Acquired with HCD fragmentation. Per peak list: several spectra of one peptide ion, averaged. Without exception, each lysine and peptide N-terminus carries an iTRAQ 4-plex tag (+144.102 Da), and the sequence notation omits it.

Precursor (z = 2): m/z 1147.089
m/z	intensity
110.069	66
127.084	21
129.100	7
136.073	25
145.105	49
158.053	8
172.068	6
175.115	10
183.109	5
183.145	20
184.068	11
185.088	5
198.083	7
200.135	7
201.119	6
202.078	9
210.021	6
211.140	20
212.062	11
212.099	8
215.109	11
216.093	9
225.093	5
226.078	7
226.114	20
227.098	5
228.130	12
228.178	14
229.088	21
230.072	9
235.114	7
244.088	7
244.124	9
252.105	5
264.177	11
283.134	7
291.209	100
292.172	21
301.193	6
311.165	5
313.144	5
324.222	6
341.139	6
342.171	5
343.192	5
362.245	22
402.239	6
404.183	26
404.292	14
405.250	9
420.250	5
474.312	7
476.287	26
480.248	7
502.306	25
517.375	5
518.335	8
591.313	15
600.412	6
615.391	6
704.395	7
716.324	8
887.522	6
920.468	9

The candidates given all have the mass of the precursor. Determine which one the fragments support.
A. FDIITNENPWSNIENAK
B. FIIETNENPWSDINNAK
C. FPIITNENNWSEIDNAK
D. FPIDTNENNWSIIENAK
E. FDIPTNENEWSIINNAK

Chosen: C (FPIITNENNWSEIDNAK). Matches among the b and y ions: 4 for A, 7 for B, 9 for C, 5 for D and 4 for E.

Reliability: very high
What each peak is: {"291.209": "y1", "145.105": "whole tag", "476.287": "y3", "502.306": "b3", "362.245": "y2", "292.172": "b1", "591.313": "y4", "264.177": "a1", "920.468": "y7", "474.312": "a3", "704.395": "y5", "615.391": "b4", "324.222": "internal PII"}